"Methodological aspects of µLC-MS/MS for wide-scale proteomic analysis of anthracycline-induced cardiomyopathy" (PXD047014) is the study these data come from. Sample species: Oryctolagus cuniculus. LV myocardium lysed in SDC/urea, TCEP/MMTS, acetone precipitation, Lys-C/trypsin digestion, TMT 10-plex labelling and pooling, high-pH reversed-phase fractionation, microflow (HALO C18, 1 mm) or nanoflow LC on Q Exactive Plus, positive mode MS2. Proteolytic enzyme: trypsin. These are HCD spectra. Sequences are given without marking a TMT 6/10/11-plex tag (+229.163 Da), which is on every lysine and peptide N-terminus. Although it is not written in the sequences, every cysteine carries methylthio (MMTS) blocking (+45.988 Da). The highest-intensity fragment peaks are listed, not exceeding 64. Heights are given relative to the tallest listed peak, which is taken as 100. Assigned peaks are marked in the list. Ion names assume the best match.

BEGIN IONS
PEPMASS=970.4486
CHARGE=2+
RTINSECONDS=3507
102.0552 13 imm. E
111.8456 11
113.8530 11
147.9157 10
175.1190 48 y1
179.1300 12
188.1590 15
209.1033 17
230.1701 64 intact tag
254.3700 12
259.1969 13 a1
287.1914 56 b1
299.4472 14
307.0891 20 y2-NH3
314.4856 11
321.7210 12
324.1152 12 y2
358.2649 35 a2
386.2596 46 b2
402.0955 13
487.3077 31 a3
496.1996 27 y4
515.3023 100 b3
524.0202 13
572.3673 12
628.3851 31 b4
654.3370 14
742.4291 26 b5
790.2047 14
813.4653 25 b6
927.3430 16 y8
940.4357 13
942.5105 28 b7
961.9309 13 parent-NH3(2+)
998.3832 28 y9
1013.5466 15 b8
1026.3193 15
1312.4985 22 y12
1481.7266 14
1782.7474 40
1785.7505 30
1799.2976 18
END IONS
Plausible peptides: {"GVEINAEAGNMEATCR": "99%"}
Modified residues: only the fixed ones | Theoretical neutral mass: 1938.8801 Da | Precursor error: +1.3 ppm | Backbone bonds with an ion: 11 of 15 | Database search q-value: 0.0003 | Protein's organism: Oryctolagus cuniculus | Measured neutral mass: 1938.883 Da